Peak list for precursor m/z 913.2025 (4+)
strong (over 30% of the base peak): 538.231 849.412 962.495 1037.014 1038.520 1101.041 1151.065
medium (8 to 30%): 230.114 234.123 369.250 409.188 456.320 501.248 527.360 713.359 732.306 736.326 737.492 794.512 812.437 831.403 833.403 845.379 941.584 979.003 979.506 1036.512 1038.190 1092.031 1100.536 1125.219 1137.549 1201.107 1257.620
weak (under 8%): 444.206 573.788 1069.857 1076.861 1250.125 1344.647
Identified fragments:
456.320,y4
527.360,y5 +A
737.492,y7 +PL
369.250,y7^2
794.512,y8 +G
941.584,y9 +F
979.003,y17^2
1036.512,y18^2 +D
1100.536,y19^2 +Q
1151.065,y20^2 +T
1257.620,y22^2 +NV
1344.647,y23^2 +C(pam)
1038.190,y27^3
409.188,b3 +NFF
538.231,b4 +E
736.326,b6 +PT
849.412,b7 +L
962.495,b8 +L
1092.031,y19-NH3^2
831.403,b7-H2O
234.123,a2
230.114,int(TQ)
444.206,int(VTQD)
501.248,int(LC(pam)NV)
979.506,y17^2+i
1037.014,y18^2+i
Interpretation: NFFEPTLLC(pam)NVTQDMLC(pam)THEETFGPLAPVIK (prob. 99%)
Modified residues: propionamide on C9 and propionamide on C17 | Elemental formula: C164H253N39O49S3 | Monoisotopic mass: 3648.7666 Da | Precursor mass error: +3.9 ppm | Bond coverage: 15 of 30 | Taxon: Homo sapiens | Precursor neutral mass: 3648.781 Da

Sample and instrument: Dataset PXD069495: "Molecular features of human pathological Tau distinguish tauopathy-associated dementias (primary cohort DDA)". The sample was sourced from Homo sapiens. Conditions of this sample: material: cerebral cortex; clinical group: chronic traumatic encephalopathy; extract: sarkosyl-insoluble fraction. Proteolysis: trypsin. Instrument | timsTOF Pro.